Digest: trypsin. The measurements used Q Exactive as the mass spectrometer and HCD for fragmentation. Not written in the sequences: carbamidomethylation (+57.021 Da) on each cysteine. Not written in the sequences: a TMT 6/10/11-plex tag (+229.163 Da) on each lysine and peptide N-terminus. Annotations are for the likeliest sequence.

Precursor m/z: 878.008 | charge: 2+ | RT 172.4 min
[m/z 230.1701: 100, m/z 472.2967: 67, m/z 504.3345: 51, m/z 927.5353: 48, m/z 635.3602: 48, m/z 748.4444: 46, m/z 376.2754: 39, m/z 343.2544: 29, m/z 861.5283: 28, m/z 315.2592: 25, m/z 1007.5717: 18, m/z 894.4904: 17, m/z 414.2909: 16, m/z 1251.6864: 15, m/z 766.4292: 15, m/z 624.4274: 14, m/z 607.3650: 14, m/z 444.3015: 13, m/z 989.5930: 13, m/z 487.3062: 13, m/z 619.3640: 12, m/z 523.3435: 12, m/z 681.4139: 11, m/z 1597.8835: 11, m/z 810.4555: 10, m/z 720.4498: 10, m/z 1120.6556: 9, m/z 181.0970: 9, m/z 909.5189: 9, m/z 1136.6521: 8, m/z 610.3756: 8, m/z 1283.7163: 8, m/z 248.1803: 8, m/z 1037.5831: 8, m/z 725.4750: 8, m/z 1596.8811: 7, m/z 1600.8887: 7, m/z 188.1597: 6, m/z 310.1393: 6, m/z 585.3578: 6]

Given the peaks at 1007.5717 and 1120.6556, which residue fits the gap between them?
Subtraction gives 113.0839, which matches the residue mass of leucine or isoleucine (L/I) (113.0841).

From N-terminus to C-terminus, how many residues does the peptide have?
It contains 10 residues.

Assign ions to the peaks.
y1+	376.28
y2+	504.33
y3+	619.36
y4+	766.43
y5+	894.49
y6+	1007.57
y7+	1120.66
y8+	1283.72
b1+	343.25
b2+	472.30
b3+	635.36
b4+	748.44
b5+	861.53
b6+	989.59
b7+	1136.65
b8+	1251.69
y2-NH3+	487.31
a1+	315.26
a2+	444.30
a3+	607.37
a4+	720.45
cleaved tag	230.17

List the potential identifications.
LEYLLQFDQK, probability 99%

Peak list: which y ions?
y1, y2, y3, y4, y5, y6, y7 and y8.